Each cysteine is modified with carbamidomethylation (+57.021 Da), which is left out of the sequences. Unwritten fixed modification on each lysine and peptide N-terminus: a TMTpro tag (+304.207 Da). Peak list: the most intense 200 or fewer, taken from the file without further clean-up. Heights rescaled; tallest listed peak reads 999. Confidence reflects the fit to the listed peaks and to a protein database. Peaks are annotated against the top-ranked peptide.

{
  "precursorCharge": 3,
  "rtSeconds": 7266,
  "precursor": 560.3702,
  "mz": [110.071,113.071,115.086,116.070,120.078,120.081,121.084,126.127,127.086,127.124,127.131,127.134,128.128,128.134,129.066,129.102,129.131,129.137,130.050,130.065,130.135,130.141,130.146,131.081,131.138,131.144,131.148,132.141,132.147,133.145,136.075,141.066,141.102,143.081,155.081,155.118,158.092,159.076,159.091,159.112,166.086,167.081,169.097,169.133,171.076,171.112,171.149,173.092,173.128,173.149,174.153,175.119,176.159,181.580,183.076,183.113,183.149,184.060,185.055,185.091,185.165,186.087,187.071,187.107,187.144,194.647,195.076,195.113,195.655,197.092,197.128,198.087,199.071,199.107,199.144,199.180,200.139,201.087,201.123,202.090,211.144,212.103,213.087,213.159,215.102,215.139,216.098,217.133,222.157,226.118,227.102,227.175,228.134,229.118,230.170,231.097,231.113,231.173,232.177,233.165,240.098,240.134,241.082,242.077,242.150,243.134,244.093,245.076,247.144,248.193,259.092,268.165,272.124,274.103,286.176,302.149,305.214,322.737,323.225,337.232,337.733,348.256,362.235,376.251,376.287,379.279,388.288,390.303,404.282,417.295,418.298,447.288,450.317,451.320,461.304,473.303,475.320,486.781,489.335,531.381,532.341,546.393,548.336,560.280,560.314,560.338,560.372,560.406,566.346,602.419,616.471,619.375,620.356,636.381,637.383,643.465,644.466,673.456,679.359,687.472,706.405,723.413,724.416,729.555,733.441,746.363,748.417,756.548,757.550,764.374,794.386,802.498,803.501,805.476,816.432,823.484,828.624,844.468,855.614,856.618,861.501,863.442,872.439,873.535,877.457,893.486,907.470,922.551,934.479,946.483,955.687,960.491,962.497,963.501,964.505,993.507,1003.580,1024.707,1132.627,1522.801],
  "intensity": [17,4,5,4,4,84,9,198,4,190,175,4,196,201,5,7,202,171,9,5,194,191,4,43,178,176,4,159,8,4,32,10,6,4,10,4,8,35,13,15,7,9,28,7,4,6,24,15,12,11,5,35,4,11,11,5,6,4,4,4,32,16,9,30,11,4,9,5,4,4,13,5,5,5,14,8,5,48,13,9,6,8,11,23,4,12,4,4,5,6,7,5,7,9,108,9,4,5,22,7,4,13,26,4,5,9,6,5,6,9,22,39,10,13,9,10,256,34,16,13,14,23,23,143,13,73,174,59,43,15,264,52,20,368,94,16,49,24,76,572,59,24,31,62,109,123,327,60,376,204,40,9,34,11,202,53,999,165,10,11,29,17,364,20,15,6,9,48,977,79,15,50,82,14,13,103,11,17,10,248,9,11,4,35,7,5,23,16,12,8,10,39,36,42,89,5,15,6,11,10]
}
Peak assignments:
mz,ion
451.320,y(1)
566.346,y(2)
637.383,y(3)
724.416,y(4)
823.484,y(5)
922.551,y(6)
418.298,b(1)
531.381,b(2)
644.466,b(3)
757.550,b(4)
856.618,b(5)
955.687,b(6)
548.336,y(2)-H2O
619.375,y(3)-H2O
620.356,y(3)-NH3
706.405,y(4)-H2O
805.476,y(5)-H2O
1024.707,b(7)-H2O
390.303,a(1)
616.471,a(3)
729.555,a(4)
828.624,a(5)
560.372,precursor^3
131.081,int SA-CO
141.066,int SA-H2O
159.076,int SA
159.112,int VS-CO
169.097,int VS-H2O
171.149,int VV-CO
185.165,int LV-CO
187.071,int AD
187.107,int VS
199.144,int VV
199.180,int LI-CO
213.159,int LV
227.175,int LI
268.165,int VVS-H2O
274.103,int SAD
286.176,int VVS
305.214,whole tag
126.127,reporter
127.124,reporter
127.131,reporter
127.134,reporter
128.128,reporter
128.134,reporter
129.131,reporter
129.137,reporter
130.135,reporter
130.141,reporter
130.146,reporter
131.138,reporter
131.144,reporter
131.148,reporter
132.141,reporter
132.147,reporter
133.145,reporter
Plausible peptides:
  ILILVVSADK: 99%
Modified residues: only the fixed ones | Mass error: -0.1 ppm | Share of listed intensity explained: 70% | Cleavages seen: 9 of 9 | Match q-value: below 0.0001 | Order not shown by the fragments: none

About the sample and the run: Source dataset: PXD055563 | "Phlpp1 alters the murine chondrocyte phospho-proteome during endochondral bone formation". The sample under study is from Mus musculus. Conditions of this sample: material: chondrocytes; extract: total protein (unenriched); fraction: 05. For digestion, trypsin was used. The data come from Orbitrap Fusion Lumos.